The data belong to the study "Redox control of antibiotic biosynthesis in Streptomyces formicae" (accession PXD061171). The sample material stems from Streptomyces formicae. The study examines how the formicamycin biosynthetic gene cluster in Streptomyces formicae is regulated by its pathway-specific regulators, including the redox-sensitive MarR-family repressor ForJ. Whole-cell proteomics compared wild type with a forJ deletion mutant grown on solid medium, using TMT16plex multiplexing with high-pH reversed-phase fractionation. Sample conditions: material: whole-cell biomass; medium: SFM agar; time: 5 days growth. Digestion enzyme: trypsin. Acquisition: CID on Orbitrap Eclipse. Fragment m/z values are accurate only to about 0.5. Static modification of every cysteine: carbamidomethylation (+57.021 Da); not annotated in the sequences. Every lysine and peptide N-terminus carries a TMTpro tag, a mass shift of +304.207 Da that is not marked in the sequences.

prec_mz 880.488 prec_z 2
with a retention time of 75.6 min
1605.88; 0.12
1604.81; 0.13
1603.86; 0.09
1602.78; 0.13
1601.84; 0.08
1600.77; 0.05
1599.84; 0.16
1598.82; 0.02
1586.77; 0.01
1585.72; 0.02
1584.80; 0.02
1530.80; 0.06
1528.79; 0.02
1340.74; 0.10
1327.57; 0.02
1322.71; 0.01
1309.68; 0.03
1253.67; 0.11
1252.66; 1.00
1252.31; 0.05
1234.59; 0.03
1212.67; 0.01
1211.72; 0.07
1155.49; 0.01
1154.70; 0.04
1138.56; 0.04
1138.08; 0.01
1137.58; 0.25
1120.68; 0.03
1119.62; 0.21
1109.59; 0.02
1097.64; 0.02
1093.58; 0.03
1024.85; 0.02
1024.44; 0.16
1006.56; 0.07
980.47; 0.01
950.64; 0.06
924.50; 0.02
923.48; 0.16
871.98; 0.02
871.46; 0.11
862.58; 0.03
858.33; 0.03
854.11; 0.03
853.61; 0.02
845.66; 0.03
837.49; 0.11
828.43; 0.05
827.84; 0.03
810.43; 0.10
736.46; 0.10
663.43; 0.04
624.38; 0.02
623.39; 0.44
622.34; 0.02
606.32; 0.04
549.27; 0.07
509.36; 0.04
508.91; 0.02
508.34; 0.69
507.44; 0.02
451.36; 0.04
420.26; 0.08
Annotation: 451.36 is y1 +K, 508.34 is y2 +G, 623.39 is y3 +N[Deamidated], 736.46 is y4 +I, 837.49 is y5 +T, 950.64 is y6 +L, 1097.64 is y7 +F, 1154.70 is y8 +G, 1211.72 is y9 +G, 1340.74 is y10 +E, 420.26 is b1 +D, 549.27 is b2 +E, 663.43 is b4 +GG, 810.43 is b5 +F, 923.48 is b6 +L, 1024.44 is b7 +T, 1137.58 is b8 +I, 1252.66 is b9 +N[Deamidated], 1309.68 is b10 +G, 1322.71 is y10-H2O, 1006.56 is b7-H2O, 1119.62 is b8-H2O, 1234.59 is b9-H2O, 871.46 is p-H2O²⁺, 624.38 is y3 13C, 924.50 is b6 13C, 1120.68 is b8-H2O 13C, 1212.67 is y9 13C, 1253.67 is b9 13C
Best match: DEGGFLTIN[Deamidated]GK 99%
Monoisotopic mass: 1758.9649 Da
Intensity explained: 74%
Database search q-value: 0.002
Protein match: Lipoprotein (KY5_5145, A0A291QFC6)
Organism: Streptomyces formicae
Neutral mass: 1758.961 Da